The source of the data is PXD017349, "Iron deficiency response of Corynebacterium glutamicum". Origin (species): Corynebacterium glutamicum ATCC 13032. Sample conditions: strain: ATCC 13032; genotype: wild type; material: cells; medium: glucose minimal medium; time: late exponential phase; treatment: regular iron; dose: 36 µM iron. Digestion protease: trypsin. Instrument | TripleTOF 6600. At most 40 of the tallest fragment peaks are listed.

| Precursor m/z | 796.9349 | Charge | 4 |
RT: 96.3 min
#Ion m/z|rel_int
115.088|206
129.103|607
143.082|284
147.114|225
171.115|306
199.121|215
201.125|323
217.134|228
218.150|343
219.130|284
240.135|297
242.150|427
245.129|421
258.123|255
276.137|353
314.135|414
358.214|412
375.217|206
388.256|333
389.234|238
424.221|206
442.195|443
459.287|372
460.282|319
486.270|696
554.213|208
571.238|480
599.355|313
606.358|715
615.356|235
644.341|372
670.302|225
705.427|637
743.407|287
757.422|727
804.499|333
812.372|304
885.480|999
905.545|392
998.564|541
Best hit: AAEKPFLQIVSGNPTDQEVAALTVVFAGLAK (confidence 0.90)
PTMs: none
Calculated monoisotopic mass: 3183.7180 Da
Bond coverage: 13 of 30
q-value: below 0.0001
Source protein: Acyl-CoA carboxylase subunit epsilon (Cgl0706, Q8NSG9)
Residues: 11-41
Measured neutral mass: 3183.710 Da
Identified fragments: 147.114 -> y(1) | 218.150 -> y(2) | 388.256 -> y(4) | 459.287 -> y(5) | 606.358 -> y(6) | 705.427 -> y(7) | 804.499 -> y(8) | 905.545 -> y(9) | 143.082 -> b(2) | 644.341 -> b(6) | 757.422 -> b(7) | 885.480 -> b(8) | 998.564 -> b(9) | 129.103 -> y(1)-18 | 201.125 -> y(2)-17 | 240.135 -> b(5)-18^2 | 115.088 -> a(2) | 171.115 -> internal VA | 217.134 -> internal PF-28 | 242.150 -> internal LQ | 245.129 -> internal PF | 276.137 -> internal FAG | 314.135 -> internal PTD | 358.214 -> internal PFL | 442.195 -> internal PTDQ | 486.270 -> internal PFLQ | 571.238 -> internal PTDQE | 599.355 -> internal PFLQI | 670.302 -> internal PTDQEV